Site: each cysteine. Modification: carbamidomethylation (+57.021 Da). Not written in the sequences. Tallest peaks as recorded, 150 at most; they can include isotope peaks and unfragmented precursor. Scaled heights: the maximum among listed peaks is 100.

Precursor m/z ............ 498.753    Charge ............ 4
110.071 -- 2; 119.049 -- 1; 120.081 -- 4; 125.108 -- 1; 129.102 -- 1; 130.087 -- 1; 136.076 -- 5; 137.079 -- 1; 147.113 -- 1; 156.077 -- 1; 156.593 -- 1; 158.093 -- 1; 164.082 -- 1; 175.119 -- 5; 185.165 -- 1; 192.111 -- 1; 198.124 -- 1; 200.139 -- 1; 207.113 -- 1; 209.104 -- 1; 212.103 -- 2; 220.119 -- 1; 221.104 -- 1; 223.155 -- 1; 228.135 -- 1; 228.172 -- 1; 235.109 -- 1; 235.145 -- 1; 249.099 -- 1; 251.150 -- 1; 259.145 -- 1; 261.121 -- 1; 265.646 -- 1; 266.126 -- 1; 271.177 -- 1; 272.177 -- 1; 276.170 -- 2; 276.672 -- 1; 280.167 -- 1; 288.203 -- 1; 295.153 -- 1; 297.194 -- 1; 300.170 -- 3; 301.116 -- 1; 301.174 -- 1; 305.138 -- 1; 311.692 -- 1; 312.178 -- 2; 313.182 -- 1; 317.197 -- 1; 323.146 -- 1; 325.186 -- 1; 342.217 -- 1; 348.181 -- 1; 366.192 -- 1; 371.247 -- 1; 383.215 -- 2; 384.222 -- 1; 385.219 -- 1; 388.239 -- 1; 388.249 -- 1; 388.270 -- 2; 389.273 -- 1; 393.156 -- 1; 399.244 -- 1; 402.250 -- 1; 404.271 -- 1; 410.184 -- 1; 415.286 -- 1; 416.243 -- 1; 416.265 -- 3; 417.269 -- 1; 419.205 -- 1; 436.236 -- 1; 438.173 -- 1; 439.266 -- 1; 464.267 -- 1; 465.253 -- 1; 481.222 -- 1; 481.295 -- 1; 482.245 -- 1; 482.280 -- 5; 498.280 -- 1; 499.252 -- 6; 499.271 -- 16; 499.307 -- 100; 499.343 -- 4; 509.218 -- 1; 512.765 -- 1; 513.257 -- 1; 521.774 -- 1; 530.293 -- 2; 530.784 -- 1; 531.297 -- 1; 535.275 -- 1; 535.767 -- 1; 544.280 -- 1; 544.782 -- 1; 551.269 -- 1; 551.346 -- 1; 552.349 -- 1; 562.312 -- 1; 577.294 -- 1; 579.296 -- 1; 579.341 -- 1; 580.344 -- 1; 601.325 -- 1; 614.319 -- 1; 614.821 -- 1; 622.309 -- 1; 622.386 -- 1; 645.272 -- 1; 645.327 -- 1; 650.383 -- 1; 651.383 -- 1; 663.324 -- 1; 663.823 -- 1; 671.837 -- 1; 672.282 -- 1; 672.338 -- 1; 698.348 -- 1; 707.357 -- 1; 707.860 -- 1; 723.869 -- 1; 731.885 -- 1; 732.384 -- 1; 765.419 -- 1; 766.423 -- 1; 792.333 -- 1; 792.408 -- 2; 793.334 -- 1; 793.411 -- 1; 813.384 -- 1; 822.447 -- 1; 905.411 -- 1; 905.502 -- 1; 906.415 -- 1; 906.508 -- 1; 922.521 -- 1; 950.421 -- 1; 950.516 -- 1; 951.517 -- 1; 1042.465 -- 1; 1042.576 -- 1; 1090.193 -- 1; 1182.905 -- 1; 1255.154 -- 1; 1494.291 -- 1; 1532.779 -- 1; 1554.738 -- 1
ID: (ac)-FKVYANGQHLFDFAHR
P(correct): 0.90
Mods: acetylation on the N-terminus
Molecular formula: C94H130N26O23
Calculated mass: 1990.9802 Da
Share of listed intensity explained: 15%
Backbone bonds with an ion: 6 of 15
Species: Homo sapiens
Measured neutral mass: 1990.983 Da
Residues whose order the peaks leave open: F1-Q8, L10-D12
Assignments: imm. H 110.071 | imm. F 120.081 | imm. Y 136.076 | imm. Y M+1 137.079 | y(2)++ 156.593 | y(1)-NH3+ 158.093 | y(1)+ 175.119 | y(3)++ 192.111 | y(4)++ 265.646 | y(2)-NH3+ 295.153 | b(2)-H2O+ 300.170 | b(2)-H2O+ M+1 301.174 | y(2)+ 312.178 | y(2)+ M+1 313.182 | int GQH 323.146 | y(8)+++ 348.181 | y(3)-NH3+ 366.192 | y(3)+ 383.215 | y(3)+ M+1 384.222 | b(3)-H2O+ 399.244 | y(8)-H2O++ 512.765 | y(4)-NH3+ 513.257 | y(8)++ 521.774 | y(4)+ 530.293 | y(4)+ M+1 531.297 | b(9)++ 544.280 | b(9)++ M+1 544.782 | b(4)-H2O+ 562.312

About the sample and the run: The sample was taken from Homo sapiens. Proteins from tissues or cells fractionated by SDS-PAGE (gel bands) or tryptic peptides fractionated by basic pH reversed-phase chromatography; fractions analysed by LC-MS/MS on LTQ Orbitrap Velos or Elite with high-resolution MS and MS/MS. Sample conditions: clinical group: histologically normal; time: adult; material: colon; extract: SDS-PAGE gel protein fractionation; method: gel fractionation, LTQ Orbitrap Elite; fraction: 18. Digest: trypsin. Peptide fragmentation: HCD.